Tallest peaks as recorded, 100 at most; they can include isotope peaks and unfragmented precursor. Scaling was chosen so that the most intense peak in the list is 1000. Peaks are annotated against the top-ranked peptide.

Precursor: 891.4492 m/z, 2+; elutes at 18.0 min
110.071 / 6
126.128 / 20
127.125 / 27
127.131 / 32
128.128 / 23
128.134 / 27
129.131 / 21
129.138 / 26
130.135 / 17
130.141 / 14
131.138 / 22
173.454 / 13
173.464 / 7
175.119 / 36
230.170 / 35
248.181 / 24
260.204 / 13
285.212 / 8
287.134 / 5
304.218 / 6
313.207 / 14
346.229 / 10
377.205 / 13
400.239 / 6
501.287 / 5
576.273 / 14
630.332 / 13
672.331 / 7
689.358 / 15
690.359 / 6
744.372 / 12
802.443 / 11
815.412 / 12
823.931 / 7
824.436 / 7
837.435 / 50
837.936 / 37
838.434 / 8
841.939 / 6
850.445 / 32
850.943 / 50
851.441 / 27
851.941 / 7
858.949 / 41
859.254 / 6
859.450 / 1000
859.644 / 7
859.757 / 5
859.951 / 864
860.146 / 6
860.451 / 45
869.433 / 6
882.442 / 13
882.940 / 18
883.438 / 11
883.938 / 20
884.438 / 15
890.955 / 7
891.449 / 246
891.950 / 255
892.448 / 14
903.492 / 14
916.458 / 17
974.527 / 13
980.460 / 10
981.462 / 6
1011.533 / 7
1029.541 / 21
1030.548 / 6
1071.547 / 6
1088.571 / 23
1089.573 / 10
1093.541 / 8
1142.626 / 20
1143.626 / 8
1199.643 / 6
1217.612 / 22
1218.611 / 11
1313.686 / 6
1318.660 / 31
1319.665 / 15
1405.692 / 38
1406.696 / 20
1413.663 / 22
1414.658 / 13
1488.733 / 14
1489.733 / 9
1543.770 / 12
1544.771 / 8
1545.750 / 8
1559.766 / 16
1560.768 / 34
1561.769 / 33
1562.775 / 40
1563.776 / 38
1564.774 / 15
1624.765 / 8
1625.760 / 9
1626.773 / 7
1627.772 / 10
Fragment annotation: y1 +R = 175.12; y5 = 576.27; y6 +L = 689.36; y7 +I = 802.44; y8 +T = 903.49; y9 +A = 974.53; y10 +N = 1088.57; y11 +E = 1217.61; y12 +T = 1318.66; y13 +S = 1405.69; b1 +(+229.16)-M(+15.99) = 377.21; b7 = 980.46; b8 +I = 1093.54; y2-NH3 = 287.13; y6-NH3 = 672.33; y10-NH3 = 1071.55; b2-CH4SO = 400.24; b3-CH4SO = 501.29; b4-CH4SO = 630.33; b5-CH4SO = 744.37; b6-CH4SO = 815.41; b7-CH4SO = 916.46; b8-CH4SO = 1029.54; b9-CH4SO = 1142.63; b10-CH4SO = 1199.64; b11-CH4SO = 1313.69; precursor-CH4SO++ = 859.45; precursor-H2O++ = 882.44; precursor-NH3++ = 882.94; precursor++ = 891.45; whole tag = 230.17; reporter = 126.13; reporter = 127.13; reporter = 127.13; reporter = 128.13; reporter = 128.13; reporter = 129.13; reporter = 129.14; reporter = 130.14; reporter = 130.14; reporter = 131.14; y6 M+1 = 690.36; precursor-CH4SO++ M+1 = 859.95; precursor-CH4SO++ M+2 = 860.45; precursor-NH3++ M+1 = 883.44; precursor-NH3++ M+2 = 883.94; precursor-NH3++ M+3 = 884.44; precursor++ M+1 = 891.95; precursor++ M+2 = 892.45; b7 M+1 = 981.46; b8-CH4SO M+1 = 1030.55; y10 M+1 = 1089.57; b9-CH4SO M+1 = 1143.63; y11 M+1 = 1218.61; y12 M+1 = 1319.67; y13 M+1 = 1406.70
Best hit: (+229.16)-M(+15.99)STENATILGNTER, 0.99
Mods: a TMT 6/10/11-plex tag on the N-terminus and oxidation on M1
Monoisotopic mass: 1780.8828 Da
Mass error: +0.6 ppm
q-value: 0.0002
Protein: Dynein axonemal heavy chain 17 (DNAH17, Q9UFH2)
Species: Homo sapiens

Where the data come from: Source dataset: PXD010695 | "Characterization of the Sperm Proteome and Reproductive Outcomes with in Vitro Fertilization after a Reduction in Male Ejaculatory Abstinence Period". The sample under study is from Homo sapiens. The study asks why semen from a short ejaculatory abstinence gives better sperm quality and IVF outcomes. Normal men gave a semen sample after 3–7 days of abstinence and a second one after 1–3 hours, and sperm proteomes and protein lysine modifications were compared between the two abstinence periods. Experimental condition: material: sperm from semen; clinical group: normal. Digestion enzyme: trypsin. Which instrument and fragmentation? Orbitrap Fusion and HCD.